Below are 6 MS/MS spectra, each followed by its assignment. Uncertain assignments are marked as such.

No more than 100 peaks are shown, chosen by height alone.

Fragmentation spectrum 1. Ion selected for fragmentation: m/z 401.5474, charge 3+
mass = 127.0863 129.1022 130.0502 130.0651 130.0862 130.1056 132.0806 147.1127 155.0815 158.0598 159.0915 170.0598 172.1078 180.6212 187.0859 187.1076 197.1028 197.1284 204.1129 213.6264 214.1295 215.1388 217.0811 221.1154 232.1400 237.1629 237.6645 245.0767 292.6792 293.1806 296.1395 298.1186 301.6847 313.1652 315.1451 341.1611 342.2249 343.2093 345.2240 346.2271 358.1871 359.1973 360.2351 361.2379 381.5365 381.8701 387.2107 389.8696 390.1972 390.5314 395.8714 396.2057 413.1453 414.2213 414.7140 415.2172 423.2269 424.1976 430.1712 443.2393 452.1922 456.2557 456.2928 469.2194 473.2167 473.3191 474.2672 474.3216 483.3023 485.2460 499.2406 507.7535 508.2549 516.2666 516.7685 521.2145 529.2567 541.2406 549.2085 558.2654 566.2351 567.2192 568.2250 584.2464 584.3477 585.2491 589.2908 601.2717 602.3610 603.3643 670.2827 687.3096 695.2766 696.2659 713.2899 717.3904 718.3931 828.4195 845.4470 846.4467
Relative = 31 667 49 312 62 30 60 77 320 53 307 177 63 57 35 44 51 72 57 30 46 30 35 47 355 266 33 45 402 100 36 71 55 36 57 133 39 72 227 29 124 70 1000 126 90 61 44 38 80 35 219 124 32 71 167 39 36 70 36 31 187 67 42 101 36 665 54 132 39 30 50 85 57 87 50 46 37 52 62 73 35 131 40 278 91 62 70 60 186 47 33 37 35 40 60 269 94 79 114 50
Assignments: none
ID: unassigned
Neutral mass: 1201.620 Da

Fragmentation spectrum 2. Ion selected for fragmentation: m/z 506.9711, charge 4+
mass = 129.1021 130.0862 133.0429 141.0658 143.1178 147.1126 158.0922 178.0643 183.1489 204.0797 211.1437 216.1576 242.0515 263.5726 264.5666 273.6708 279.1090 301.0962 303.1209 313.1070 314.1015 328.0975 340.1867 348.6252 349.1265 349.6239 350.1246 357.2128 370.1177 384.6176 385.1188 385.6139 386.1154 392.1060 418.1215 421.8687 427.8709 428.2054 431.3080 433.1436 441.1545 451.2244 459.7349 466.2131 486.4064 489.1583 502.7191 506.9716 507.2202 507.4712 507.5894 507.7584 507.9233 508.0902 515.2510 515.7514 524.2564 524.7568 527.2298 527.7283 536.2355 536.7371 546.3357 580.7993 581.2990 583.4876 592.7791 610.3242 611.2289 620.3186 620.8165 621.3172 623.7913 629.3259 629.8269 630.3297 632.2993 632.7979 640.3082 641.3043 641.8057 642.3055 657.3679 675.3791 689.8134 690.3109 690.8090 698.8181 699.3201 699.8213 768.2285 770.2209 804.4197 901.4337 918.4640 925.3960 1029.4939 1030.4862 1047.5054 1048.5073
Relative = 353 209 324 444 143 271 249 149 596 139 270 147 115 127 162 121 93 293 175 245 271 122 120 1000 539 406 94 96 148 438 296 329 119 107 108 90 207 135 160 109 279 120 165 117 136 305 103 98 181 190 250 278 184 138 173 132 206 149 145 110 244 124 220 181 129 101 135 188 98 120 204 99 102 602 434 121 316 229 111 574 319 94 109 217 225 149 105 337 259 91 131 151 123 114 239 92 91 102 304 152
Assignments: none
ID: unassigned
Neutral mass: 2023.855 Da

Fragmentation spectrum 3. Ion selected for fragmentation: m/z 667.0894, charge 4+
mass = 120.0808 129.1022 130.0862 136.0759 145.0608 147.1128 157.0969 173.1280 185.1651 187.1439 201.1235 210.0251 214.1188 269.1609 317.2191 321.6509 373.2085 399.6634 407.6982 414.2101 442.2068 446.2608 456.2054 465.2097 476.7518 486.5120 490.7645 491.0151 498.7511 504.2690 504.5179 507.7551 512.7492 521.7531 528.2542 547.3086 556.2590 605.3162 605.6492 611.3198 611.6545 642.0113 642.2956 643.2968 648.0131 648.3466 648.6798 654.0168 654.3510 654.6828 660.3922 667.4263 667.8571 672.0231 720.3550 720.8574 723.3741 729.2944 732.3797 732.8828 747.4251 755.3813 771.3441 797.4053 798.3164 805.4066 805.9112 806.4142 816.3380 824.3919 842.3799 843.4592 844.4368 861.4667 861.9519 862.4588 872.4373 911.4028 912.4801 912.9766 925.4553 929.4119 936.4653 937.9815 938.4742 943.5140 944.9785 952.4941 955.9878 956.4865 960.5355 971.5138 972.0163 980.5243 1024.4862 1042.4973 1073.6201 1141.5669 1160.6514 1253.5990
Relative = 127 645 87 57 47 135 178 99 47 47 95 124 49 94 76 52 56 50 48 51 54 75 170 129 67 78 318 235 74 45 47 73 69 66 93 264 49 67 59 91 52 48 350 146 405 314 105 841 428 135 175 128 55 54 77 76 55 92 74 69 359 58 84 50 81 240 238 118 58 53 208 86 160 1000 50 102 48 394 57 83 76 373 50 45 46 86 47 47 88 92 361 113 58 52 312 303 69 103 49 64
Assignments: none
ID: unidentified
Neutral mass: 2664.328 Da

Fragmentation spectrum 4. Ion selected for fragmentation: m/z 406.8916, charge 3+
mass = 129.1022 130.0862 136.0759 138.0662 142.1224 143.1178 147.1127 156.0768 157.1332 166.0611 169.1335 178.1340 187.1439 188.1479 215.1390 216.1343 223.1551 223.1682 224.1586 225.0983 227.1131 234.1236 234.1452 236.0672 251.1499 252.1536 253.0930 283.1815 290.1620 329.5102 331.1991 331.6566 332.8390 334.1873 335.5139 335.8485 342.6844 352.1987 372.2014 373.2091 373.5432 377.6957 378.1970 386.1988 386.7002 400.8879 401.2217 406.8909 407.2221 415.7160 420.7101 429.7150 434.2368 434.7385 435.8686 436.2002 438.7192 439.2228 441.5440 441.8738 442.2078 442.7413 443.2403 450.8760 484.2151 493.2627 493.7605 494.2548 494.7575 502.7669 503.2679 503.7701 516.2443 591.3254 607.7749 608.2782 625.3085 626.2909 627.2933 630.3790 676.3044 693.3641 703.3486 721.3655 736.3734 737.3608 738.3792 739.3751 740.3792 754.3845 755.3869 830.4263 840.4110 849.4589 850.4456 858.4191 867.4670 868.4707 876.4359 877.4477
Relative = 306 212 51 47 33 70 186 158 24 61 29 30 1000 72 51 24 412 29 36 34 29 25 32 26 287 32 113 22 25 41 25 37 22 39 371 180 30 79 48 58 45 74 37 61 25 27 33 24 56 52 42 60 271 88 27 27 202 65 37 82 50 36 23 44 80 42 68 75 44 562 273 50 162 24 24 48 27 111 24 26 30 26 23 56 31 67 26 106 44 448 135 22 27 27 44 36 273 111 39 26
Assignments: none
ID: no reliable match
Neutral mass: 1217.653 Da

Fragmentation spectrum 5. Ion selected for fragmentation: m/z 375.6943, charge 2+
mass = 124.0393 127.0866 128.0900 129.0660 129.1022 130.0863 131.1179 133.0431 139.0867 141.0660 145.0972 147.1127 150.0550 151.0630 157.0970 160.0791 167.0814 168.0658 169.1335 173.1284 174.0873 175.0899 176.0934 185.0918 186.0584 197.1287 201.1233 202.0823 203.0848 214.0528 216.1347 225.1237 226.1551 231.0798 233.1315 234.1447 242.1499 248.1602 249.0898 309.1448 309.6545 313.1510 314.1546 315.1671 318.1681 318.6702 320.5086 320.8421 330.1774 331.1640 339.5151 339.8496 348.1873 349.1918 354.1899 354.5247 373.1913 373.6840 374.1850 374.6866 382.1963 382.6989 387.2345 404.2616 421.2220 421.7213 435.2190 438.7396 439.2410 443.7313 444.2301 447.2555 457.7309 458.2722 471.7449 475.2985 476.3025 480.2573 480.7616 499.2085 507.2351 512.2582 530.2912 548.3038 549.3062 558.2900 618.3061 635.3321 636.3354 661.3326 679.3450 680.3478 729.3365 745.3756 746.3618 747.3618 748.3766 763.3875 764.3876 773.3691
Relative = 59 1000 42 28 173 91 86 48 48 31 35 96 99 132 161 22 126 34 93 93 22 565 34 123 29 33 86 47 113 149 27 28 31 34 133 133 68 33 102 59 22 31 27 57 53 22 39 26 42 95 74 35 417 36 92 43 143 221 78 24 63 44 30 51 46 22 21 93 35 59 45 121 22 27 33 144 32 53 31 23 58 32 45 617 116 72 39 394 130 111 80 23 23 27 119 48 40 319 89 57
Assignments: 129.1022 y1-H2O, 130.0863 y1-NH3, 147.1127 y1, 175.0899 a2, 176.0934 a2 isotope, 203.0848 b2, 216.1347 y2-H2O, 234.1447 y2, 315.1671 TVN internal, 330.1774 y3-H2O, 331.1640 y3-NH3, 348.1873 y3, 349.1918 y3 isotope, 447.2555 y4, 530.2912 y5-H2O, 548.3038 y5, 549.3062 y5 isotope, 661.3326 y6-H2O, 679.3450 y6, 680.3478 y6 isotope
ID: AMTVNSK - confident
Mods: none
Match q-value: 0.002
Neutral mass: 749.374 Da

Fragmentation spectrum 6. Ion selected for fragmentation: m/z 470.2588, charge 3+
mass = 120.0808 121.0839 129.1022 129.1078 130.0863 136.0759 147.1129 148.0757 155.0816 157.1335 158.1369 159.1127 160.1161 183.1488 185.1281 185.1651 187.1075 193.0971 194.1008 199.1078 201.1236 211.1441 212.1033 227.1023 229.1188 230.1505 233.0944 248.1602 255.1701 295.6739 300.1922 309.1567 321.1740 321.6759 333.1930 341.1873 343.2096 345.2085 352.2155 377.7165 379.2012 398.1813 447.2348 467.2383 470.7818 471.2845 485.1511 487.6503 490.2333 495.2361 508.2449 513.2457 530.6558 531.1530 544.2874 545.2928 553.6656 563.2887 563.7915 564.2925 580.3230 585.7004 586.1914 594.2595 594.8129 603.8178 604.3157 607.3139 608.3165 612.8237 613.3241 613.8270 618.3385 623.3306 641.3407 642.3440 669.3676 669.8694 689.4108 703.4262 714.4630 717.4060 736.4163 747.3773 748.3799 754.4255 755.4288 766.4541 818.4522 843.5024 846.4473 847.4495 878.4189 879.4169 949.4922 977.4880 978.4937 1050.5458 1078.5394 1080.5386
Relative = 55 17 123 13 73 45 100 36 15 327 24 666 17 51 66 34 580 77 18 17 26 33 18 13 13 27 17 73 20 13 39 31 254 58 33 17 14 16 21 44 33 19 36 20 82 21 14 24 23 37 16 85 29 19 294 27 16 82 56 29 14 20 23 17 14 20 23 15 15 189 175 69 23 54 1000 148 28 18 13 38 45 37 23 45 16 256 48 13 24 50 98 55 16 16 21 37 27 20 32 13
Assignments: 120.0808 imm(F), 129.1022 y1-H2O, 130.0863 y1-NH3, 147.1129 y1, 157.1335 a2, 158.1369 a2 isotope, 185.1281 b2, 230.1505 y2-H2O, 248.1602 y2, 379.2012 y3, 490.2333 y4-H2O, 508.2449 y4, 563.2887 y9++, 563.7915 y9++ isotope, 564.2925 y9++ 2nd isotope, 603.8178 y10-H2O++, 604.3157 y10-NH3++, 607.3139 y5, 612.8237 y10++, 613.3241 y10++ isotope, 613.8270 y10++ 2nd isotope, 669.3676 y11++, 669.8694 y11++ isotope
ID: ALVSRQFVEMTK - confident
Mods: none
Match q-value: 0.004
Neutral mass: 1407.755 Da

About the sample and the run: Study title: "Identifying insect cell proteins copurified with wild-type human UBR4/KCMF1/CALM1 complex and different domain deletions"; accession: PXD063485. Taxonomy: Trichoplusia ni. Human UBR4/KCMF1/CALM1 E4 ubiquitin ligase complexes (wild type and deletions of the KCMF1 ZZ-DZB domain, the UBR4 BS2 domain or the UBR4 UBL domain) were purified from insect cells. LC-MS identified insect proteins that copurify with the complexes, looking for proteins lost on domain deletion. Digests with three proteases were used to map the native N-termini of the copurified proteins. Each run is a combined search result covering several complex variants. Recorded for this sample: strain: High Five cells; material: purified recombinant human UBR4/KCMF1/CALM1 complex with copurified insect proteins; extract: HisTrap affinity and size-exclusion purification. Digestion was done with trypsin. Spectra from Orbitrap Exploris 480, fragmentation method HCD.